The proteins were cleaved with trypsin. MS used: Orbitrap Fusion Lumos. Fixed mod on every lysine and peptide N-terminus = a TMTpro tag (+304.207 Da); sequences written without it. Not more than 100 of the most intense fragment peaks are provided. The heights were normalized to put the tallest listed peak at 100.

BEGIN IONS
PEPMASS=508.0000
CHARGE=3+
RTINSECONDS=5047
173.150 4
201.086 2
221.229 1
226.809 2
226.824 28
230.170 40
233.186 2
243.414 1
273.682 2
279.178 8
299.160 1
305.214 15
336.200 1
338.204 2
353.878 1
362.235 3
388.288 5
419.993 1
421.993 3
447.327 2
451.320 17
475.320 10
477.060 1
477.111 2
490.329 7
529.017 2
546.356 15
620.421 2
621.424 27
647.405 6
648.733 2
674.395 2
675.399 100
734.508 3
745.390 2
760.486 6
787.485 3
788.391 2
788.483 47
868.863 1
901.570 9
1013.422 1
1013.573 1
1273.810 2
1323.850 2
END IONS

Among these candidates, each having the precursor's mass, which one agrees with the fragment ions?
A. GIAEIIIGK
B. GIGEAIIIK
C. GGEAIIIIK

A fits best. b and y ions matched in the spectrum: 9 for A, 3 for B and 2 for C.

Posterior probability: 0.99
Fragment annotation:
675.399 → b4
788.483 → b5
621.424 → y3
451.320 → y1
546.356 → b3
305.214 → whole tag
475.320 → b2
901.570 → b6
490.329 → y2-H2O
647.405 → a4
760.486 → a5
362.235 → b1
734.508 → y4
447.327 → a2
201.086 → AE internal